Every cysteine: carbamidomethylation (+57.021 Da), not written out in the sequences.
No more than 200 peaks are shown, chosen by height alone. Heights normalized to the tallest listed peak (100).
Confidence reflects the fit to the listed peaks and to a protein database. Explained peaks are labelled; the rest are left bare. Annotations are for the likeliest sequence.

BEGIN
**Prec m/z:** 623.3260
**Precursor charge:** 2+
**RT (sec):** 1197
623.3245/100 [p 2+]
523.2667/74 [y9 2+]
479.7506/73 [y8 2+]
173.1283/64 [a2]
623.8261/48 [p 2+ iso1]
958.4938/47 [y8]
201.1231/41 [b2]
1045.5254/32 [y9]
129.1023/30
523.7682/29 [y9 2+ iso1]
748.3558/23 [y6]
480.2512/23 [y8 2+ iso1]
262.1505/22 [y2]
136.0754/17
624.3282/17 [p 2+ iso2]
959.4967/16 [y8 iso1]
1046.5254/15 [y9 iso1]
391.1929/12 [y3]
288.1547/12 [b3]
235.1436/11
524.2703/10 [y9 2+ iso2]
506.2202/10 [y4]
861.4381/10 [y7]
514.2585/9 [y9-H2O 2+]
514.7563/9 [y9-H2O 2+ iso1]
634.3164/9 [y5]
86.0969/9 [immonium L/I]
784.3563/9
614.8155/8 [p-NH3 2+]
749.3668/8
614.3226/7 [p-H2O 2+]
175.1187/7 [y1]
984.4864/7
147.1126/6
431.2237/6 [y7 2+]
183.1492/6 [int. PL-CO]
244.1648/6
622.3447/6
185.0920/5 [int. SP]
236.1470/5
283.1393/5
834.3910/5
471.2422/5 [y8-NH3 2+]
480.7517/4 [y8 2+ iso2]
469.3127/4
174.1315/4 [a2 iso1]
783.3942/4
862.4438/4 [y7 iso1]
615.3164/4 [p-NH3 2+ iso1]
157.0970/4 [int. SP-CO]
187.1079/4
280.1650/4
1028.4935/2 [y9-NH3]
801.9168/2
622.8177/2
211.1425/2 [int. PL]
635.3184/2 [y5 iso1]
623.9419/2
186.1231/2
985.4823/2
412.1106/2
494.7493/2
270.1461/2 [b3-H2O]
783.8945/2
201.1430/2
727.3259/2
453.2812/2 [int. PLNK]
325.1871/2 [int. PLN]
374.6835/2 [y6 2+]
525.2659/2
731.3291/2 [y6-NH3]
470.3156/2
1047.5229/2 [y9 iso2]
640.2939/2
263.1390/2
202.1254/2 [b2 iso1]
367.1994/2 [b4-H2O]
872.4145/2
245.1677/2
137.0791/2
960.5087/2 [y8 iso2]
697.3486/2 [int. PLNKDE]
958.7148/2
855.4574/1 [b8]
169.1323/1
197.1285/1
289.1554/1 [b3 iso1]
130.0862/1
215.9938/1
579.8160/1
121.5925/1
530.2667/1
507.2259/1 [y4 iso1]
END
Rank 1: SISPLNKDESR [0.99]
Formula: C51H88N16O20 | Mass error: +1.1 ppm | Share of listed intensity explained: 82% | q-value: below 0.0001 | Protein's organism: Nasonia vitripennis | Observed mass: 1244.637 Da

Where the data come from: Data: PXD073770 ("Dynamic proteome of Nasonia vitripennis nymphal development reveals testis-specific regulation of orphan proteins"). The sample under study is from Nasonia vitripennis. The digesting enzyme was trypsin. Measured on Q Exactive HF.